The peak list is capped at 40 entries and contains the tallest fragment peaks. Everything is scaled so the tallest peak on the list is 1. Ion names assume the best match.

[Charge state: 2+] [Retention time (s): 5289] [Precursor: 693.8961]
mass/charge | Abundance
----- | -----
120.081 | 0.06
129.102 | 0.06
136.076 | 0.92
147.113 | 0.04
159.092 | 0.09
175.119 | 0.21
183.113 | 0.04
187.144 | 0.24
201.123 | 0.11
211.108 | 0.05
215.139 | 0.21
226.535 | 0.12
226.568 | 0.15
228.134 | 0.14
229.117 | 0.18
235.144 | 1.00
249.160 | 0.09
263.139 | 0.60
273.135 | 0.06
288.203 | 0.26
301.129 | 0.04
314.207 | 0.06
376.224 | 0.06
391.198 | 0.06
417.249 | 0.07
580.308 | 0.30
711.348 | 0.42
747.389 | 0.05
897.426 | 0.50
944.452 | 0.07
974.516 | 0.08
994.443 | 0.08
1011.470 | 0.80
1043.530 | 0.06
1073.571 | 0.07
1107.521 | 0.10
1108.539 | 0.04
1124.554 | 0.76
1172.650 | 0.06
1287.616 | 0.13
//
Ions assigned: 147.113 is y1 +K, 747.389 is y7, 974.516 is y9 +NL, 1172.650 is y11 +VV, 215.139 is b2 +TI, 314.207 is b3 +V, 129.102 is y1-18, 187.144 is a2
Call: TIVVNLEDVISGK - 90%
PTMs: none
Precursor error: +0.8 ppm
Explained intensity: 9%
Cleavages seen: 5 of 12
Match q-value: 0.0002
From protein: Periplasmic protein involved in polysaccharide export (Ferpe_0100, H9U9R9)
Residues: 228-240
Organism: Fervidobacterium pennivorans
Precursor neutral mass: 1385.778 Da
Residues whose order the peaks leave open: T1-I2, N5-L6, E7-G12
Probable second peptide in the scan: VYLNWMYEIR/2 at m/z 693.85, with 175.119 is y1, 263.139 is b2, 288.203 is y2, 376.224 is b3, 580.308 is y4, 711.348 is y5, 897.426 is y6, 1011.470 is y7, 1124.554 is y8, 1287.616 is y9

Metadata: The sample was prepared from Fervidobacterium pennivorans DSM 9078. The proteins had been digested by trypsin. Analysis was carried out on Orbitrap Exploris 480.